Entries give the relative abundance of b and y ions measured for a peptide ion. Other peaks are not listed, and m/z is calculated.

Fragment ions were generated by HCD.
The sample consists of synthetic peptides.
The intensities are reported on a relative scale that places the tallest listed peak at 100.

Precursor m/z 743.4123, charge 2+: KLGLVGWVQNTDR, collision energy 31
175.1190|20%[y1] 242.1863|9%[b2] 299.2078|4%[b3] 391.1936|1%[y3] 412.2918|13%[b4] 505.2365|6%[y4]
511.3603|20%[b5] 568.3817|6%[b6] 633.2951|13%[y5] 679.3647|3%[y12 2+] 732.3635|22%[y6] 754.4610|6%[b7]
853.5294|5%[b8] 918.4428|19%[y7] 975.4643|100%[y8] 981.5880|1%[b9] 1074.5327|54%[y9] 1187.6167|7%[y10]
1244.6382|51%[y11] 1311.7056|6%[b12] 1357.7223|21%[y12]

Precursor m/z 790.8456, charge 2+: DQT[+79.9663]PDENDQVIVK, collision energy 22
147.1128|20%[y1] 244.0928|35%[b2] 246.1812|28%[y2] 359.2653|22%[y3] 425.1068|61%[b3] 458.3337|8%[y4]
578.7958|13%[y10 2+] 669.3029|19%[y11 2+] 733.3322|34%[y12 2+] 815.4622|19%[y7] 944.5048|8%[y8] 1156.5845|100%[y10]
1222.4260|11%[b10] 1335.5100|9%[b11] 1337.5985|20%[y11] 1434.5785|9%[b12]

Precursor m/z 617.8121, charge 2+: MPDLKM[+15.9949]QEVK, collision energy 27
147.1128|20%[y1] 246.1812|20%[y2] 344.1275|10%[b3] 446.2520|10%[y7 2+] 503.7655|30%[y8 2+] 552.2919|100%[y9 2+]
650.3178|10%[y5] 778.4128|10%[y6] 891.4968|10%[y7] 1006.5237|20%[y8] 1103.5765|20%[y9]

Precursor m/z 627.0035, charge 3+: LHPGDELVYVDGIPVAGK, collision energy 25
204.1343|4%[y2] 236.1499|3%[y5 2+] 251.1503|8%[b2] 275.1714|8%[y3] 381.6927|7%[b7 2+] 428.2504|6%[y9 2+]
431.2269|18%[b8 2+] 471.2926|58%[y5] 509.7820|15%[y10 2+] 512.7585|22%[b9 2+] 562.2928|7%[b10 2+] 584.3766|5%[y6]
619.8062|4%[b11 2+] 641.3981|40%[y7] 648.3170|4%[b12 2+] 649.2940|9%[b6] 704.8590|2%[b13 2+] 756.4250|100%[y8]
762.3781|46%[b7] 814.9302|6%[y16 2+] 855.4935|41%[y9] 861.4465|86%[b8] 1018.5568|31%[y10] 1024.5098|44%[b9]
1117.6252|2%[y11] 1123.5782|2%[b10] 1295.6266|7%[b12] 1408.7107|2%[b13]

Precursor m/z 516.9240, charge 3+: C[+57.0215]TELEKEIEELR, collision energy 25
175.1190|6%[y1] 262.0856|21%[b2] 288.2030|18%[y2] 330.1898|5%[y5 2+] 391.1282|10%[b3] 394.7111|1%[y6 2+]
417.2456|16%[y3] 445.6998|14%[b7 2+] 458.7585|13%[y7 2+] 502.2419|6%[b8 2+] 504.2122|6%[b4] 523.2798|15%[y8 2+]
546.2882|50%[y4] 566.7632|2%[b9 2+] 579.8219|34%[y9 2+] 631.2845|3%[b10 2+] 633.2549|7%[b5] 644.3432|100%[y10 2+]
659.3723|21%[y5] 694.8670|34%[y11 2+] 788.4149|14%[y6] 890.3924|12%[b7] 916.5098|3%[y7] 1003.4765|2%[b8]

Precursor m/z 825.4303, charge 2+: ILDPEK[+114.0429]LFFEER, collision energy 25
175.1190|2%[y1] 227.1754|6%[b2] 304.1616|5%[y2] 342.2024|10%[b3] 433.2041|5%[y3] 541.7851|1%[y7 2+]
568.2977|1%[b5] 580.2725|7%[y4] 606.3064|1%[y8 2+] 654.8328|100%[y9 2+] 712.3463|50%[y10 2+] 727.3409|12%[y5]
768.8883|10%[y11 2+] 810.4356|4%[b6] 840.4250|11%[y6] 923.5197|4%[b7] 1070.5880|3%[b8] 1082.5629|5%[y7]
1211.6055|2%[y8] 1217.6565|1%[b9] 1308.6583|17%[y9] 1346.6991|1%[b10] 1423.6852|11%[y10]

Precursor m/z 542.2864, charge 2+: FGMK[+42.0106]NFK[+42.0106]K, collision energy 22
147.1128|57%[y1] 205.0972|30%[b2] 317.2183|35%[y2] 336.1376|12%[b3] 440.2415|100%[y6 2+] 464.2867|27%[y3]
468.7522|61%[y7 2+] 506.2432|35%[b4] 578.3297|75%[y4] 620.2861|12%[b5] 748.4352|66%[y5] 767.3545|14%[b6]
879.4757|32%[y6] 936.4971|51%[y7] 937.4600|43%[b7]

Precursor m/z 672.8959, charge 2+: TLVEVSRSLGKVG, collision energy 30
175.1077|8%[y2] 215.1390|100%[b2] 303.2027|8%[y3] 314.2074|25%[b3] 360.2242|17%[y4] 443.2500|25%[b4]
516.2958|8%[y10 2+] 565.8300|71%[y11 2+] 585.8457|12%[b11 2+] 622.3721|8%[y12 2+] 635.3799|92%[b12 2+] 785.4516|8%[b7]
803.4734|29%[y8] 902.5418|29%[y9] 985.5677|38%[b9] 1031.5844|54%[y10] 1042.5891|25%[b10] 1130.6528|46%[y11]
1170.6841|17%[b11]